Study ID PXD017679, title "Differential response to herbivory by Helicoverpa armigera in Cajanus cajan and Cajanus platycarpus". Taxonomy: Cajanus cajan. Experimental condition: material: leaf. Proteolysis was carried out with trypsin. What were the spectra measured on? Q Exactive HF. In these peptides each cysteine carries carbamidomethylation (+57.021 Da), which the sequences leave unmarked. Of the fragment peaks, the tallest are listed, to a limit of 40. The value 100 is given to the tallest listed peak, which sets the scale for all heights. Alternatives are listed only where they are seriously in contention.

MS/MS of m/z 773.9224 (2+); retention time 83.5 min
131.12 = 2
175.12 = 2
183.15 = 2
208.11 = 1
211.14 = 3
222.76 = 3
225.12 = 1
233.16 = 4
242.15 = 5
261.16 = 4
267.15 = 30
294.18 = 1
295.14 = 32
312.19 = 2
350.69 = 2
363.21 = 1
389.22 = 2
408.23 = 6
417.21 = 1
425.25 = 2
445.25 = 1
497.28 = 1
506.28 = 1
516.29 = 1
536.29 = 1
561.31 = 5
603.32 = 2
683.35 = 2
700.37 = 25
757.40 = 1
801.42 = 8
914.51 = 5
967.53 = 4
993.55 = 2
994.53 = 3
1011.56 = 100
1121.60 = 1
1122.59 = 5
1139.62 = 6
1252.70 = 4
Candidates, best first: {"FFLQPLTPSAAAQR": "secure"}
PTMs: none; Error: -0.1 ppm; Matched intensity: 94%; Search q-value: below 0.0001; Protein match: 16 kDa subunit of oxygen evolving system of photosystem II (KK1_015520, A0A151SZ67); Protein positions: 125-138; Protein's organism: Cajanus cajan
Peaks accounted for:
131.12 = 2 "none"
175.12 = 2 "y1"
183.15 = 2 "PL-CO internal"
208.11 = 1 "none"
211.14 = 3 "PL internal"
222.76 = 3 "none"
225.12 = 1 "none"
233.16 = 4 "FL-CO internal"
242.15 = 5 "LQ internal"
261.16 = 4 "FL internal"
267.15 = 30 "a2"
294.18 = 1 "PLT-H2O internal"
295.14 = 32 "b2"
312.19 = 2 "PLT internal"
350.69 = 2 "y7++"
363.21 = 1 "none"
389.22 = 2 "FLQ internal"
408.23 = 6 "b3"
417.21 = 1 "none"
425.25 = 2 "none"
445.25 = 1 "y4"
497.28 = 1 "y10-H2O++"
506.28 = 1 "y10++"
516.29 = 1 "y5"
536.29 = 1 "b4"
561.31 = 5 "y11-H2O++"
603.32 = 2 "y6"
683.35 = 2 "y7-NH3"
700.37 = 25 "y7"
757.40 = 1 "none"
801.42 = 8 "y8"
914.51 = 5 "y9"
967.53 = 4 "none"
993.55 = 2 "y10-H2O"
994.53 = 3 "y10-NH3"
1011.56 = 100 "y10"
1121.60 = 1 "y11-H2O"
1122.59 = 5 "y11-NH3"
1139.62 = 6 "y11"
1252.70 = 4 "y12"